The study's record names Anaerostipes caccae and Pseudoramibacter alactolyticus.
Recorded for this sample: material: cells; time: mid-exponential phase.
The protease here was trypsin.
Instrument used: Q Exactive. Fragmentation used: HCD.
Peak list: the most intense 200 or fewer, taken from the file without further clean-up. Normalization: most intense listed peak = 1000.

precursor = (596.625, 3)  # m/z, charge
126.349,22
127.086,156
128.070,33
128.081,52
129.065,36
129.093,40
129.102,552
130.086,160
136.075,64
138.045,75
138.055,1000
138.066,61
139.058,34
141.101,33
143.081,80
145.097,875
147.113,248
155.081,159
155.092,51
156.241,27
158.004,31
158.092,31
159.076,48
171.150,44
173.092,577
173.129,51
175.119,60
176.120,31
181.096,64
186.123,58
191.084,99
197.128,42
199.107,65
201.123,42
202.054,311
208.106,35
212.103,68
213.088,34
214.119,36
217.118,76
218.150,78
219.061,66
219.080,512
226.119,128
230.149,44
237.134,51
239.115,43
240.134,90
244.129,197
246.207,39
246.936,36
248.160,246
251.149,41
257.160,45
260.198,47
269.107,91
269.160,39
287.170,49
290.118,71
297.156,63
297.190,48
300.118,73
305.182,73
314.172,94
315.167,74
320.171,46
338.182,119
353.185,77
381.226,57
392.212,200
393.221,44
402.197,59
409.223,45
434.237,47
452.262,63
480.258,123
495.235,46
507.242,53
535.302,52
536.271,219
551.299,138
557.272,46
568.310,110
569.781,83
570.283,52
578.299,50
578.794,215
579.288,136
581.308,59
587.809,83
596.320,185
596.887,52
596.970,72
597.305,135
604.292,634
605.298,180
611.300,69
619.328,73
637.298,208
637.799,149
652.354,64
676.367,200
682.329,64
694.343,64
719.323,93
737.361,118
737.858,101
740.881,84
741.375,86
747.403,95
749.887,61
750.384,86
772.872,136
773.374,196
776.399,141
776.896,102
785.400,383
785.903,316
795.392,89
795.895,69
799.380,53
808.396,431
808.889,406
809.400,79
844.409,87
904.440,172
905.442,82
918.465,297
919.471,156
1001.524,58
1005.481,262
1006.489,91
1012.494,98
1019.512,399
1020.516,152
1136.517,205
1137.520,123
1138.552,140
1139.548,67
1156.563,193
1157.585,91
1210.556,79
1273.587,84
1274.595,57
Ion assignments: y1 147.11, y2 218.15, y3 305.18, y4 392.21, y5 507.24, y6 604.29, y7 719.32, y9 904.44, y10 1005.48, y11 1136.52, y12 1273.59, y12^2+ 637.30, y14^2+ 737.36, y15^2+ 772.87, y16^2+ 808.40, b2 173.09, b3 244.13, b4 315.17, b5 402.20, y1-H2O 129.10, y1-NH3 130.09, y2-NH3 201.12, y3-H2O 287.17, y16-H2O^2+ 799.38, b2-H2O 155.08, b3-H2O 226.12, b4-H2O 297.16, a2 145.10, internal AAA 214.12, internal MTG 290.12, internal PDS 300.12, internal SIH-H2O 320.17, internal SIH 338.18, internal ASIH 409.22, y6 iso1 605.30, y12^2+ iso1 637.80, y14^2+ iso1 737.86, y15^2+ iso1 773.37, y9 iso1 905.44, y10 iso1 1006.49, y11 iso1 1137.52, y12 iso1 1274.60
Putative peptide: TAAASIHMTGKDPDSSAK (confident)
PTMs: none
Theoretical neutral mass: 1786.8520 Da
Intensity explained: 40%
Backbone bonds with an ion: 15 of 17
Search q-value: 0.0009
Protein: ATP synthase subunit C (HMP0721_0817, E6MFQ6)
Protein positions: 112-129
Observed mass: 1786.853 Da
Residues whose order the peaks leave open: T1-A2, G10-K11